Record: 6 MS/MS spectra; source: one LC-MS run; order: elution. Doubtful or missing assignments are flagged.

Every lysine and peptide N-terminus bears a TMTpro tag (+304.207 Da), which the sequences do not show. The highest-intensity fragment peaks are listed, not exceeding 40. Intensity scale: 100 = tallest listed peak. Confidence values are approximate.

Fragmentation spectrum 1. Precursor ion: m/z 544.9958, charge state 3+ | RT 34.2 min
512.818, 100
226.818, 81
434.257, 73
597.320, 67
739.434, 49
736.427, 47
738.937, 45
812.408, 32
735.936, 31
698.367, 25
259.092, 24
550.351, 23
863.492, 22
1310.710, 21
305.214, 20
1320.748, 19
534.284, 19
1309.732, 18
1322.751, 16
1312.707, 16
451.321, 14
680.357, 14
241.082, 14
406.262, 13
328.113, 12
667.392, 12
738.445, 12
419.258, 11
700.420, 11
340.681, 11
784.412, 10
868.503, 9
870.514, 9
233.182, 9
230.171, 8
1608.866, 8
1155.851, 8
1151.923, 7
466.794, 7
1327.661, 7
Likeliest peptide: unknown

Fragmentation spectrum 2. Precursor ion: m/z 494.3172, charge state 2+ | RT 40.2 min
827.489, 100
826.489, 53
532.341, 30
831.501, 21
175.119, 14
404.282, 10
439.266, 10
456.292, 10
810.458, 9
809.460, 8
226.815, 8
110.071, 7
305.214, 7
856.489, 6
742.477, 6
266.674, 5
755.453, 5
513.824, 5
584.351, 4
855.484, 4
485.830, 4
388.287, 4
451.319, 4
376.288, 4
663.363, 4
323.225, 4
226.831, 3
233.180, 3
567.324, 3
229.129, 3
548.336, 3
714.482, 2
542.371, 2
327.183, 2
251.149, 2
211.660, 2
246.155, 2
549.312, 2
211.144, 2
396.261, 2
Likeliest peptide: none found

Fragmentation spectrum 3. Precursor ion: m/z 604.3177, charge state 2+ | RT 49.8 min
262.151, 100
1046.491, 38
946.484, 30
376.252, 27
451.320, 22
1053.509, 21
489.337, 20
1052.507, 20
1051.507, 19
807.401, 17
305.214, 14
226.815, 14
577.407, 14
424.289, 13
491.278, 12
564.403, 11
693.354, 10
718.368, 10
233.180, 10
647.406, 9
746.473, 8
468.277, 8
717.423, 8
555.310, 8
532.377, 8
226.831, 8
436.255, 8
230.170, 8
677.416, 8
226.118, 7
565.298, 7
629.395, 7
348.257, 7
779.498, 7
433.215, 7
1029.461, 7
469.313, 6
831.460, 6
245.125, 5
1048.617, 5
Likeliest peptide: YSYLDSR (leaning)
What each peak is:
y2-NH3: 245.125
y2: 262.151
tag ion: 305.214
b1: 468.277
b2: 555.310
b3: 718.368
b4: 831.460
b5: 946.484

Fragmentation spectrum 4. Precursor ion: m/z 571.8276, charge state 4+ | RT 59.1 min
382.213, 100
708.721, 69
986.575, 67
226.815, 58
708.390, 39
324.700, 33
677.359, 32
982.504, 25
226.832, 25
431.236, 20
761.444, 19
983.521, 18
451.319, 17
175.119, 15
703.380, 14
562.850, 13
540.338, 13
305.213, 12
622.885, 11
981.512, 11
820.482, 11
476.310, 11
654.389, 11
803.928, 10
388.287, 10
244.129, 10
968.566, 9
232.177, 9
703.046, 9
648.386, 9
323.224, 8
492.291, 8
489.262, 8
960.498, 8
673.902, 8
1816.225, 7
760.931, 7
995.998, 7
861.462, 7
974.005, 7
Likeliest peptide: not identified

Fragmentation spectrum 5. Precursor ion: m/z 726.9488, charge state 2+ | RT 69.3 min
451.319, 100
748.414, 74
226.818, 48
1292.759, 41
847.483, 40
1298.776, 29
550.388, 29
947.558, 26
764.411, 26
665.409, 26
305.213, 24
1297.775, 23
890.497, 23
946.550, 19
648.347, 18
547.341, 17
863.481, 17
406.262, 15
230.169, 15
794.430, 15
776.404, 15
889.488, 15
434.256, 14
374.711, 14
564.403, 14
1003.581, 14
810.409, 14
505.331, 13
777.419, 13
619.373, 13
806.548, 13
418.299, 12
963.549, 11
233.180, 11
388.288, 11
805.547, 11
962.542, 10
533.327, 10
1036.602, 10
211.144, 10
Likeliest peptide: LDDGALLK (leaning); or DLDQILK (doubtful)
Another sequence also explains some of the peaks.
What each peak is (top candidate):
tag ion: 305.213
b1: 418.299
y1: 451.319
a2: 505.331
b2: 533.327
y2: 564.403
b3: 648.347
a5: 748.414
b5: 776.404
y5: 805.547
b6: 889.488

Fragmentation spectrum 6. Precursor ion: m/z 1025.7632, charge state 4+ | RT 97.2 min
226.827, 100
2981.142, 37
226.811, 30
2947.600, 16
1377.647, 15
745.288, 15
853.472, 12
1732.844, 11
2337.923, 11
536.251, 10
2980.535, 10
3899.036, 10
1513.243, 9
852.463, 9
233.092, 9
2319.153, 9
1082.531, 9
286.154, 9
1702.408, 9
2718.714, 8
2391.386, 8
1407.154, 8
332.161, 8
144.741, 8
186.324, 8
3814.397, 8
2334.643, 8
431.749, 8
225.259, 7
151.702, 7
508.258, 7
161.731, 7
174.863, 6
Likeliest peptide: no reliable match

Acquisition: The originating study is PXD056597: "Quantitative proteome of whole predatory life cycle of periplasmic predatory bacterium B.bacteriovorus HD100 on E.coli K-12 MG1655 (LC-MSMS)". Sample source (organism): Bdellovibrio bacteriovorus HD100. Sample details: strain: HD100 and K-12 MG1655; material: cell pellet; genotype: wild type; medium: Ca/HEPES buffer. Enzyme: trypsin. Mass spectrometer used: Orbitrap Fusion Lumos.